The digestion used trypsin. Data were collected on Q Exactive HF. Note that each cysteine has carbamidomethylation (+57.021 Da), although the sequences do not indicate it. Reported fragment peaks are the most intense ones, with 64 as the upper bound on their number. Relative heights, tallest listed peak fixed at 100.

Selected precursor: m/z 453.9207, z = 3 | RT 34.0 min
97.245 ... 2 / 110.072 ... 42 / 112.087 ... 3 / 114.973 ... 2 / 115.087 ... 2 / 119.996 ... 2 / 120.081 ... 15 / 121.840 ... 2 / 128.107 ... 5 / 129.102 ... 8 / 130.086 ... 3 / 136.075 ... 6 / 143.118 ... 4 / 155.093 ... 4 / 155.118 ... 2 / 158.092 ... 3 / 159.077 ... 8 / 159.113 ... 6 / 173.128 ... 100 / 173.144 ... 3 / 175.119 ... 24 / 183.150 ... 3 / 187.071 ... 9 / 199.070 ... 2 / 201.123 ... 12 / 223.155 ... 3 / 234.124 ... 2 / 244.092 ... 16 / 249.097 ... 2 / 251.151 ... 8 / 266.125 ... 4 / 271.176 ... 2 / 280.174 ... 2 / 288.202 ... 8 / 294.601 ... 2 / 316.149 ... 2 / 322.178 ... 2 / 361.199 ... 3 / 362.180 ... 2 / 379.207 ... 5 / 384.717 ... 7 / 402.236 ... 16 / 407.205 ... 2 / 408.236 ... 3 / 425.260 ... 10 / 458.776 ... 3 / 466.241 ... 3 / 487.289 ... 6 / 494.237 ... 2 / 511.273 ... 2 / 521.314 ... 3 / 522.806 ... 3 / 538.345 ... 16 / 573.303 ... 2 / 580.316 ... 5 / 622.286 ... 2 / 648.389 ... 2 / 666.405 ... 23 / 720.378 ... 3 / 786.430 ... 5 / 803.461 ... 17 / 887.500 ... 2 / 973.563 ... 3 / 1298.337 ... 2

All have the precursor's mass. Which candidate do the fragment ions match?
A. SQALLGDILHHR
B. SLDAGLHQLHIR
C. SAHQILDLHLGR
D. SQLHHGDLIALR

The answer is B. Counting the matched b and y ions gives 1 for A, 14 for B, 2 for C and 3 for D.

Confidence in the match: 0.99
Assigned peaks:
| m/z | ion |
|---|---|
| 110.072 | imm(H) |
| 112.087 | imm(R-NH3) |
| 158.092 | y1-NH3 |
| 159.077 | int DA-CO |
| 173.128 | a2 |
| 175.119 | y1 |
| 187.071 | int DA |
| 201.123 | b2 |
| 223.155 | int LH-CO |
| 244.092 | int DAG |
| 251.151 | int LH |
| 266.125 | int HQ |
| 271.176 | y2-NH3 |
| 288.202 | y2 |
| 316.149 | b3 |
| 379.207 | int LHQ |
| 402.236 | y6^2 |
| 408.236 | y3-NH3 |
| 425.260 | y3 |
| 458.776 | y7^2 |
| 487.289 | y8^2 |
| 521.314 | y4-NH3 |
| 522.806 | y9^2 |
| 538.345 | y4 |
| 580.316 | y10^2 |
| 666.405 | y5 |
| 786.430 | y6-NH3 |
| 803.461 | y6 |
| 973.563 | y8 |